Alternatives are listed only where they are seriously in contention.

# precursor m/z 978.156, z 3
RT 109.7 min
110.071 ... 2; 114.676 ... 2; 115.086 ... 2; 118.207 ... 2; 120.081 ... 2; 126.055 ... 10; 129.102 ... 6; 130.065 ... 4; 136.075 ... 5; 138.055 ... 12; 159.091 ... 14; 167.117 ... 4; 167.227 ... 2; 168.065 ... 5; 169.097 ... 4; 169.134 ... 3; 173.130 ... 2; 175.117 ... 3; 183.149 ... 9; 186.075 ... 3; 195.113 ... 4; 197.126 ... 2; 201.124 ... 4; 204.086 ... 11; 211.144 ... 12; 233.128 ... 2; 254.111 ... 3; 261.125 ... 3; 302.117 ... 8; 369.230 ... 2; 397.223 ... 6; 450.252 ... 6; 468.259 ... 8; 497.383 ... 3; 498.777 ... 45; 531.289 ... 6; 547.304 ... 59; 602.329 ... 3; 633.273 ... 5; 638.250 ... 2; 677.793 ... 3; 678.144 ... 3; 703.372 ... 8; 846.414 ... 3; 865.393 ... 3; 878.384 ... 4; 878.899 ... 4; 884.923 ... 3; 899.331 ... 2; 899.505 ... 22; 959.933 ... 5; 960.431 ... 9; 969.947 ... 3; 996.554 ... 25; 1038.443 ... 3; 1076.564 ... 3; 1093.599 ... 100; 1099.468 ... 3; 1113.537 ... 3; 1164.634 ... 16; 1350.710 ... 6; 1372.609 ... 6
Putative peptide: KKDFC(+47.98)NDLSTTAPLWAPPPVTAPGTTR, 0.35 or something else, 0.65
Observed mass: 2931.446 Da
Assignments: imm. F (120.081) | b2++ (129.102) | imm. W (159.091) | PP-CO internal (167.117) | AP internal (169.097) | PV-CO internal (169.134) | LS-CO internal (173.130) | y1 (175.117) | PL-CO internal (183.149) | PP internal (195.113) | PV internal (197.126) | LS internal (201.124) | PL internal (211.144) | PLW internal (397.223) | y9++ (450.252) | APLW internal (468.259) | y10++ (498.777) | y5 (531.289) | y11++ (547.304) | y6 (602.329) | b12-H2O++ (677.793) | y7 (703.372) | b15++ (884.923) | y9 (899.505) | b17-NH3++ (960.431) | y10 (996.554) | y11-NH3 (1076.564) | y11 (1093.599) | b9 (1099.468) | y12 (1164.634) | y13 (1350.710) | b12 (1372.609)

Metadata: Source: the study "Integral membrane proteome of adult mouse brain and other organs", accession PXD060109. The sample is from Mus musculus. The sample: genotype: wild type; material: spleen; extract: integral membrane fraction (carbonate-extracted); time: adult. Digestion protease: trypsin.